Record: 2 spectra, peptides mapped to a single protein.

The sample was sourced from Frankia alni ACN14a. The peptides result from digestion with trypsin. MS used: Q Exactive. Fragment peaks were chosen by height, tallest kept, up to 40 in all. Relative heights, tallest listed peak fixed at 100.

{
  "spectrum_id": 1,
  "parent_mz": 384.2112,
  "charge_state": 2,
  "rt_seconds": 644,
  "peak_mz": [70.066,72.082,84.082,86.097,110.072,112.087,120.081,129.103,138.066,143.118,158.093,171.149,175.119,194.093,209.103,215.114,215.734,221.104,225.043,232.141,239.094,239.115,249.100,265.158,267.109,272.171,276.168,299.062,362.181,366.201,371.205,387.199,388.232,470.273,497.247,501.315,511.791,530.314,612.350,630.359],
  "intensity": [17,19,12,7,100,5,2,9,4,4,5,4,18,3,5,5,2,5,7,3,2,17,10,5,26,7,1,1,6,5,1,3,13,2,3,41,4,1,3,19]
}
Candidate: HEIGVGR - 99%
Fragment annotation: 110.072 (H immonium), 501.315 (y5), 267.109 (b2), 72.082 (V immonium), 630.359 (y6), 175.119 (y1), 239.115 (a2), 388.232 (y4), 249.100 (b2-H2O), 86.097 (L/I immonium), 362.181 (b3-H2O), 112.087 (R-NH3 immonium), 158.093 (y1-NH3), 215.114 (y2-NH3), 232.141 (y2), 612.350 (y6-H2O), 371.205 (y4-NH3)

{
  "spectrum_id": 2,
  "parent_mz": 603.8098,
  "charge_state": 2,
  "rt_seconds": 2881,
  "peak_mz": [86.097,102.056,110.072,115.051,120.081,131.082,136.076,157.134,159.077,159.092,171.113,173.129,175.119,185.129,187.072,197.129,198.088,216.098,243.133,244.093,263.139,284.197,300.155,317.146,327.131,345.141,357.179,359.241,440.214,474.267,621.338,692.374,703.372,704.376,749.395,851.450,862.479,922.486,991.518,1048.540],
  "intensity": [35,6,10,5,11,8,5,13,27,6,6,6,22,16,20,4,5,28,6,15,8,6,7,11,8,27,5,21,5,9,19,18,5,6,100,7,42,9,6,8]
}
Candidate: TGGELGAFDLAR - 99%
Fragment annotation: 749.395 (y7), 862.479 (y8), 86.097 (L/I immonium), 216.098 (b3), 159.077 (b2), 345.141 (b4), 175.119 (y1), 359.241 (y3), 187.072 (internal GE), 621.338 (y5), 692.374 (y6), 185.129 (internal LA), 244.093 (internal GGE), 157.134 (internal LA-CO), 317.146 (a4), 120.081 (F immonium), 474.267 (y4), 131.082 (a2), 1048.540 (y10), 327.131 (b4-H2O), 300.155 (internal GEL), 102.056 (E immonium), 991.518 (y9), 243.133 (internal EL), 171.113 (internal LG), 115.051 (internal GG), 198.088 (b3-H2O), 357.179 (internal GGEL), 440.214 (b5-H2O)

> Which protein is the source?
Amidohydrolase (FRAAL0327, Q0RTU5).

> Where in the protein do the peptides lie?
TGGELGAFDLAR (72-83), HEIGVGR (340-346).

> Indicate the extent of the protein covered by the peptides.
The covered part amounts to 19 of 459 residues (4%).